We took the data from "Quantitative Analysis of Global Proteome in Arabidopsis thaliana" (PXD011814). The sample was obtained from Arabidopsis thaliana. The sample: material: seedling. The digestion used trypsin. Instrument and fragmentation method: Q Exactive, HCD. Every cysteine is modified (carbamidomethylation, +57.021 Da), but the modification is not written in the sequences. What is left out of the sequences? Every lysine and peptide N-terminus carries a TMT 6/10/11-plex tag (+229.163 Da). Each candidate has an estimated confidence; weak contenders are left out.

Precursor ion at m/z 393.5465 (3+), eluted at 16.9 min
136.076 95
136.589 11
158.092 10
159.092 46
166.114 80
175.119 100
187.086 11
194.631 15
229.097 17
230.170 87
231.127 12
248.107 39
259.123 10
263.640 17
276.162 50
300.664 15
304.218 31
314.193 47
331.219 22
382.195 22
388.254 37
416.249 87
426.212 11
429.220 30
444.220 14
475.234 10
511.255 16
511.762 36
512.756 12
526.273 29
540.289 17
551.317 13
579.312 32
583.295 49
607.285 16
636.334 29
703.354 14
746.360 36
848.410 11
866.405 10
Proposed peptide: WYGPDRR
Certainty: very strong, 99%
Molecular formula: C51[13C]4H80N15[15N]O13
Error: -1.6 ppm
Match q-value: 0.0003
Measured neutral mass: 1177.618 Da
Order taken from the database: P4-D5
Fragment assignments: 136.076 = Imm-Y; 158.092 = y1-NH3; 159.092 = Imm-W; 166.114 = y2(2+); 175.119 = y1; 230.170 = whole tag; 263.640 = y4-NH3(2+); 300.664 = y5(2+); 314.193 = y2-NH3; 331.219 = y2; 382.195 = y6(2+); 388.254 = a1; 416.249 = b1; 426.212 = GPDR internal; 429.220 = y3-NH3; 526.273 = y4-NH3; 551.317 = a2; 579.312 = b2; 583.295 = y5-NH3; 636.334 = b3; 746.360 = y6-NH3; 848.410 = b5